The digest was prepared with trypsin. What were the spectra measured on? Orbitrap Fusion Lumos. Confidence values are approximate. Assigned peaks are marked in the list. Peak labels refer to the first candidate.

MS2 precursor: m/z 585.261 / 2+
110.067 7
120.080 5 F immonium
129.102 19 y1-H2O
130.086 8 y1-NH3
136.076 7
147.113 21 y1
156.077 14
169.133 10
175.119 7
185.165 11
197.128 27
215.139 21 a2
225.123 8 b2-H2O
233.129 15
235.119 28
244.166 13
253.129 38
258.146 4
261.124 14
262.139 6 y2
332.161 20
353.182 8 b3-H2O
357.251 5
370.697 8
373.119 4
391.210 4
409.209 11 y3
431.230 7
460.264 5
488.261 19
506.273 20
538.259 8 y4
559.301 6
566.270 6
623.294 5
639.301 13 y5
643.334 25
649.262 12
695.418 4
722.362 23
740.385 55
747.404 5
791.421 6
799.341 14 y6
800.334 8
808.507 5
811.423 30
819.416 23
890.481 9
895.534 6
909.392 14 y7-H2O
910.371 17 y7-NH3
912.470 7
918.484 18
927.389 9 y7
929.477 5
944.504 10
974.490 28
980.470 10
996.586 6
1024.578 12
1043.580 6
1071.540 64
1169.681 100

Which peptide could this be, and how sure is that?
ELQC(+57.02)TEFDK - 0.99
Probable second peptide in the scan: LNRPLTLSEK, 2+, precursor 585.85. Ions: b6 (695.418); b7 (808.507); b8 (895.534); b9 (1024.578)